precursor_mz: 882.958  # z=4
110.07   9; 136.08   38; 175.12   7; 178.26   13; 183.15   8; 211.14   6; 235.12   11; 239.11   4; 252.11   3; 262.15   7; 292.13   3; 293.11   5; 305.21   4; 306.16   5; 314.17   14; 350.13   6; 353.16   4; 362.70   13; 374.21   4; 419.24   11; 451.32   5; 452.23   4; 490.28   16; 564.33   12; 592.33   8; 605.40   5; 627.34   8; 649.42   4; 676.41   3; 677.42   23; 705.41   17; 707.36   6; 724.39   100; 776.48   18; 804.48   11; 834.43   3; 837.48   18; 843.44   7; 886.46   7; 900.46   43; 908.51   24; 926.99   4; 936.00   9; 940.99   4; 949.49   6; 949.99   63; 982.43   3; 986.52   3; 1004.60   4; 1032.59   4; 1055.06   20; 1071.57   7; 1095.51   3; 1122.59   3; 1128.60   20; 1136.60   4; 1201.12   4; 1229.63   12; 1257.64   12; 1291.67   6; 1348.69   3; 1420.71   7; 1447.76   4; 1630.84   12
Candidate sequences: {"[TMTpro]-TTGIVLDS[Formyl]GDGVTHNVPIYEGYALPHAIMR": 0.75}
Peak assignments: 724.39 is y6 | 949.99 is b16²⁺ | 900.46 is b15²⁺ | 136.08 is immonium Y | 908.51 is y8 | 677.42 is b4 | 1055.06 is b18²⁺ | 1128.60 is y10 | 776.48 is b5 | 837.48 is y7 | 490.28 is y4 | 314.17 is y5²⁺ | 362.70 is y6²⁺ | 1229.63 is b21²⁺ | 564.33 is b3 | 1257.64 is y11 | 1630.84 is y14 | 419.24 is y3 | 235.12 is int. PH | 110.07 is immonium H | 627.34 is y5 | 183.15 is int. PI-CO | 1071.57 is y9 | 843.44 is b14²⁺ | 1420.71 is y12 | 175.12 is y1 | 350.13 is int. YEG | 211.14 is int. PI | 1291.67 is b10 | 707.36 is y6-NH3 | 306.16 is y2 | 293.11 is int. YE | 940.99 is b16-H2O²⁺ | 353.16 is int. THN | 1004.60 is b7 | 649.42 is a4 | 1136.60 is b19²⁺ | 1447.76 is b12 | 305.21 is intact tag | 374.21 is int. PIY | 452.23 is int. VTHN | 1201.12 is b20²⁺ | 239.11 is int. TH | 834.43 is b14-H2O²⁺ | 252.11 is int. HN | 1348.69 is b11 | 292.13 is int. GYA

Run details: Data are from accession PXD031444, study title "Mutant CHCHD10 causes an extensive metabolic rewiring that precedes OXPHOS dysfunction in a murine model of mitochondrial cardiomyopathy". The sample is from Mus musculus. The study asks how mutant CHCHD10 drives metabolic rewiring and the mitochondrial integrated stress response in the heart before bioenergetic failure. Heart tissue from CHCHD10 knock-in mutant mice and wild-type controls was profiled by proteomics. For digestion, trypsin was used. Peptides were fragmented with HCD and the spectra were recorded on Orbitrap Fusion Lumos.